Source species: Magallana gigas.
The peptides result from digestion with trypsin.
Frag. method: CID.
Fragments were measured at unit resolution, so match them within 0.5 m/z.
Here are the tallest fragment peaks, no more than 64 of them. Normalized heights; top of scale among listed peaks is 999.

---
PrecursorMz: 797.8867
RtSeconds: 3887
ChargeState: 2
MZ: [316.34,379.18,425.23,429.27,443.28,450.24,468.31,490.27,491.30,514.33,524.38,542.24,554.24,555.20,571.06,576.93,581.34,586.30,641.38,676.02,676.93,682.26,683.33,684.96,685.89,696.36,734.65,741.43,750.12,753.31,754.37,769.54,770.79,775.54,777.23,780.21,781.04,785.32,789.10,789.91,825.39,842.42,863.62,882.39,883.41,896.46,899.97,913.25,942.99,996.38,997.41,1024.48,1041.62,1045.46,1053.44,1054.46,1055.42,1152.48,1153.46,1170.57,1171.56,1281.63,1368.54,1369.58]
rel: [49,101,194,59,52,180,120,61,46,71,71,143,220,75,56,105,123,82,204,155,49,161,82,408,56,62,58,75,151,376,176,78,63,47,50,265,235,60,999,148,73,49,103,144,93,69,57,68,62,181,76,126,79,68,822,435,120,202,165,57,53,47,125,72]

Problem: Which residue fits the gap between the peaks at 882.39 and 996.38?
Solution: The match is asparagine (N): gap 113.99, residue mass 114.04.

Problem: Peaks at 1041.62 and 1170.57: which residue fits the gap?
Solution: Between the peaks lies a gap of 128.95, matching glutamate (E), for which the residue mass is 129.04.

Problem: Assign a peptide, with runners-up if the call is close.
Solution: LLSEVGNEAQESYR (99%)

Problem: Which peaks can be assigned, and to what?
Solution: 789.10 is precursor-H2O²⁺; 1053.44 is y9; 1054.46 is y9 isotope; 684.96 is y12²⁺; 753.31 is y6; 554.24 is y4; 641.38 is y11²⁺; 1152.48 is y10; 425.23 is b4-H2O or y3; 996.38 is y8; 754.37 is y6 isotope; 682.26 is y5; 882.39 is y7; 542.24 is b5; 1024.48 is b10-NH3; 1368.54 is y12; 581.34 is b6-H2O; 576.93 is y10²⁺; 883.41 is y7 isotope; 683.33 is y5 isotope; 1041.62 is b10; 997.41 is y8 isotope; 741.43 is y13²⁺; 555.20 is y4 isotope; 825.39 is b8-NH3; 1369.58 is y12 isotope; 514.33 is a5; 524.38 is b5-H2O; 896.46 is b9-NH3; 696.36 is b7-NH3; 1170.57 is b11; 443.28 is b4; 842.42 is b8; 1281.63 is y11

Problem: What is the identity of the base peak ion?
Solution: The signal at m/z 789.10 corresponds to precursor-H2O²⁺, namely the whole peptide after loss of water.

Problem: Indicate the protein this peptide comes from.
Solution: Metabotropic glutamate receptor 5 (CGI_10015635, K1QUD4), residues 349 to 362; the same sequence is also encoded elsewhere (other genes: 2).

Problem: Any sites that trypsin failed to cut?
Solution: None were missed.